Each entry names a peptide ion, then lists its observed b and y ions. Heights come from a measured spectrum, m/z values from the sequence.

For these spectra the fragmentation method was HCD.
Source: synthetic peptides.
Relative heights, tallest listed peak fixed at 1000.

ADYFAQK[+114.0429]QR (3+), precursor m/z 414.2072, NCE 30
175.1190 | 240 [y1]
187.0713 | 250 [b2]
303.1775 | 430 [y2]
337.1906 | 40 [y4^2+]
350.1347 | 110 [b3]
372.7092 | 100 [y5^2+]
446.2434 | 130 [y6^2+]
497.2031 | 40 [b4]
527.7751 | 20 [y7^2+]
545.3154 | 550 [y3]
673.3740 | 460 [y4]
744.4111 | 1000 [y5]
891.4796 | 310 [y6]

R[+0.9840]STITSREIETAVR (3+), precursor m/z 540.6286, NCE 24
175.1190 | 20 [y1]
245.1244 | 30 [b2]
274.1874 | 10 [y2]
344.7030 | 10 [y6^2+]
345.2245 | 20 [y3]
346.1721 | 10 [b3]
446.2722 | 110 [y4]
459.2562 | 70 [b4]
487.2749 | 30 [y8^2+]
523.2855 | 180 [b9^2+]
530.7909 | 230 [y9^2+]
575.3148 | 180 [y5]
581.3148 | 1000 [y10^2+]
637.8568 | 360 [y11^2+]
688.3806 | 500 [y12^2+]
723.3834 | 10 [b13^2+]
731.8966 | 250 [y13^2+]
817.4414 | 10 [y7]

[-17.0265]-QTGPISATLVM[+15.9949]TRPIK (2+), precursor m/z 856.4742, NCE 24
147.1128 | 220 [y1]
357.2496 | 510 [y3]
367.1612 | 300 [b4]
480.2453 | 870 [b5]
513.3508 | 150 [y4]
537.8206 | 80 [y9^2+]
567.2773 | 550 [b6]
573.3392 | 120 [y10^2+]
614.3984 | 290 [y5]
616.8552 | 640 [y11^2+]
638.3144 | 70 [b7]
721.9236 | 240 [y13^2+]
739.3621 | 330 [b8]
750.4343 | 350 [y14^2+]
761.4338 | 660 [y6]
860.5023 | 750 [y7]
951.5146 | 170 [b10]
973.5863 | 420 [y8]
1074.6340 | 900 [y9]
1145.6711 | 630 [y10]
1232.7031 | 1000 [y11]
1355.6987 | 240 [b13]
1565.8356 | 100 [b15]

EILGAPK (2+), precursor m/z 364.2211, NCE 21
147.1128 | 20 [y1]
243.1339 | 70 [b2]
243.1577 | 530 [y5^2+]
244.1656 | 410 [y2]
299.6998 | 10 [y6^2+]
315.2027 | 100 [y3]
372.2242 | 1000 [y4]
485.3082 | 550 [y5]

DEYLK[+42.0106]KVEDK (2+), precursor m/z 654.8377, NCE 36
147.1128 | 290 [y1]
245.0768 | 1000 [b2]
262.1397 | 460 [y2]
391.1823 | 190 [y3]
394.7292 | 60 [y6^2+]
408.1401 | 420 [b3]
451.2713 | 120 [y7^2+]
490.2508 | 360 [y4]
521.2242 | 90 [b4]
532.8030 | 230 [y8^2+]
597.3243 | 30 [y9^2+]
618.3457 | 430 [y5]
691.3297 | 60 [b5]
788.4512 | 560 [y6]
901.5353 | 330 [y7]
918.4931 | 130 [b7]
1047.5356 | 30 [b8]
1064.5986 | 160 [y8]
1162.5626 | 20 [b9]

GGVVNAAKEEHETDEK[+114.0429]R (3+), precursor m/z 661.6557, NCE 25
175.1190 | 20 [y1]
214.1186 | 390 [b3]
313.1870 | 150 [b4]
417.2568 | 100 [y2]
427.2299 | 20 [b5]
498.2671 | 50 [b6]
514.7414 | 120 [y7^2+]
546.2994 | 90 [y3]
546.7753 | 180 [b11^2+]
569.3042 | 20 [b7]
579.2627 | 150 [y8^2+]
611.2966 | 280 [b12^2+]
643.7840 | 70 [y9^2+]
661.3264 | 220 [y4]
707.8315 | 140 [y10^2+]
719.3339 | 90 [b14^2+]
743.3500 | 330 [y11^2+]
762.3741 | 250 [y5]
778.8686 | 380 [y12^2+]
783.8552 | 100 [b15^2+]
826.4418 | 70 [b9]
835.8901 | 1000 [y13^2+]
885.4243 | 450 [y14^2+]
891.4166 | 200 [y6]
904.9241 | 20 [b16^2+]
934.9585 | 20 [y15^2+]
955.4843 | 70 [b10]
1028.4756 | 20 [y7]
1092.5432 | 20 [b11]
1157.5182 | 10 [y8]
1286.5608 | 10 [y9]

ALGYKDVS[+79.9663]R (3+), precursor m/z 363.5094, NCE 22
175.1190 | 200 [y1]
185.1284 | 960 [b2]
242.1499 | 50 [b3]
342.6574 | 90 [y5^2+]
424.1891 | 110 [y6^2+]
452.6999 | 1000 [y7^2+]
509.2419 | 120 [y8^2+]
556.2126 | 110 [y4]
684.3076 | 100 [y5]

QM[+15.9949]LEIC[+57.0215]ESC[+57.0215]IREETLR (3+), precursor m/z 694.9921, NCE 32
175.1190 | 210 [y1]
276.1013 | 110 [b2]
288.2030 | 10 [y2]
389.2507 | 90 [y3]
402.2221 | 20 [y6^2+]
518.2933 | 50 [y4]
538.7795 | 20 [y8^2+]
582.2955 | 280 [y9^2+]
631.3120 | 20 [b5]
646.8168 | 180 [y10^2+]
647.3359 | 180 [y5]
718.8202 | 20 [b11^2+]
726.8322 | 1000 [y11^2+]
783.3741 | 940 [y12^2+]
847.8954 | 690 [y13^2+]
904.4375 | 850 [y14^2+]

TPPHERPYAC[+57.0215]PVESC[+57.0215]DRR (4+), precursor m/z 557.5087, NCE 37
166.1137 | 450 [y2^2+]
175.1190 | 100 [y1]
199.1077 | 90 [b2]
331.2201 | 70 [y2]
347.1585 | 130 [y5^2+]
411.6798 | 20 [y6^2+]
461.2140 | 30 [y7^2+]
509.7404 | 120 [y8^2+]
555.9243 | 40 [y13^3+]
589.7557 | 30 [y9^2+]
598.9385 | 110 [y14^3+]
605.2771 | 10 [b10^2+]
625.2742 | 40 [y10^2+]
644.6248 | 300 [y15^3+]
676.9758 | 1000 [y16^3+]
693.3097 | 20 [y5]
709.3267 | 40 [y17^3+]
755.3323 | 100 [y12^2+]
822.3523 | 20 [y6]
921.4207 | 30 [y7]
1018.4734 | 10 [y8]

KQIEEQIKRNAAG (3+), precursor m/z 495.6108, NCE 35
147.0764 | 83 [y2]
257.1608 | 71 [b2]
308.6799 | 48 [y6^2+]
365.2219 | 71 [y7^2+]
370.2449 | 71 [b3]
429.2512 | 95 [y8^2+]
488.2576 | 238 [y5]
493.7725 | 191 [y9^2+]
499.2875 | 71 [b4]
558.2938 | 405 [y10^2+]
614.8359 | 1000 [y11^2+]
616.3525 | 512 [y6]
628.3301 | 131 [b5]
678.8651 | 774 [y12^2+]
705.3966 | 36 [b12^2+]
729.4366 | 191 [y7]
756.3887 | 71 [b6]
857.4952 | 107 [y8]
986.5378 | 107 [y9]
1115.5803 | 131 [y10]

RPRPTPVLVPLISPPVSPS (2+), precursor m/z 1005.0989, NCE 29
203.1026 | 280 [y2]
254.1611 | 250 [b2]
290.1347 | 140 [y3]
410.2623 | 90 [b3]
508.8218 | 50 [b9^2+]
557.3482 | 50 [b10^2+]
583.3086 | 1000 [y6]
613.8903 | 60 [b11^2+]
670.3406 | 110 [y7]
670.4323 | 90 [b12^2+]
713.9483 | 170 [b13^2+]
762.4747 | 60 [b14^2+]
811.0010 | 50 [b15^2+]
860.5353 | 370 [b16^2+]
904.0513 | 710 [b17^2+]
952.5776 | 50 [b18^2+]
993.5615 | 170 [y10]
1016.6364 | 200 [b9]
1339.8573 | 70 [b12]
1426.8893 | 100 [b13]
1756.0367 | 100 [y17]

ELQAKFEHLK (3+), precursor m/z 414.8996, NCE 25
147.1128 | 162 [y1]
199.1315 | 68 [y3^2+]
243.1339 | 27 [b2]
260.1969 | 122 [y2]
337.1870 | 108 [y5^2+]
397.2558 | 162 [y3]
401.2345 | 338 [y6^2+]
436.7531 | 1000 [y7^2+]
500.7823 | 378 [y8^2+]
526.2984 | 108 [y4]
548.7929 | 68 [b9^2+]
557.3244 | 95 [y9^2+]
673.3668 | 270 [y5]
801.4617 | 27 [y6]

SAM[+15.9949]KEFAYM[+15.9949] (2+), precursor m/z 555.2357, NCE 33
159.0764 | 110 [b2]
166.0532 | 1000 [y1]
306.1118 | 50 [b3]
329.1166 | 400 [y2]
400.1537 | 30 [y3]
434.2068 | 30 [b4]
547.2221 | 20 [y4]
563.2494 | 90 [b5]
710.3178 | 70 [b6]
781.3549 | 150 [b7]
804.3597 | 70 [y6]
944.4182 | 50 [b8]
951.3951 | 50 [y7]

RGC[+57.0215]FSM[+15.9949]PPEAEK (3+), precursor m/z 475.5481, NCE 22
147.1128 | 10 [y1]
304.6341 | 90 [b5^2+]
335.6740 | 330 [y6^2+]
347.1925 | 10 [y3]
374.1605 | 60 [b3]
378.1518 | 60 [b6^2+]
409.1917 | 50 [y7^2+]
476.2351 | 30 [y4]
521.2289 | 190 [b4]
573.2878 | 120 [y5]
608.2609 | 140 [b5]
670.3406 | 1000 [y6]
755.2963 | 170 [b6]
817.3760 | 50 [y7]